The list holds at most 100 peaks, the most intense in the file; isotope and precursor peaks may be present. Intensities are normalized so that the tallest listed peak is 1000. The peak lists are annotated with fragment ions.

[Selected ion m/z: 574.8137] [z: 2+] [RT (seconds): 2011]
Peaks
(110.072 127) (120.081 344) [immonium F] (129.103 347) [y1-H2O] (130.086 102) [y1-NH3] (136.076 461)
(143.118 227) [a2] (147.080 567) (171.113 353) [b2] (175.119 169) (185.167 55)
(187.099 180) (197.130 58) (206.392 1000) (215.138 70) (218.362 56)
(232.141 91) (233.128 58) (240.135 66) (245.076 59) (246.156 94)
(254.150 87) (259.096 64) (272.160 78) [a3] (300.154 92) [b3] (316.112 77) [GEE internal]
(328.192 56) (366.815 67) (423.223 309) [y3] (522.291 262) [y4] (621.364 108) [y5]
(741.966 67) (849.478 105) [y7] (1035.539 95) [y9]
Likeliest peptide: LGEEVVVFEK
Confidence in the match: near certain
Elemental formula: C53H85N11O17; Precursor error: +0.3 ppm; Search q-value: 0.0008; Protein: FAD-binding oxidoreductase (PFDSM3638_09045, A0A5C0XXC3); Position in protein: 21-30

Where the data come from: The sample is from Pyrococcus furiosus. Proteins were proteolysed with trypsin. MS/MS acquired on Q Exactive HF.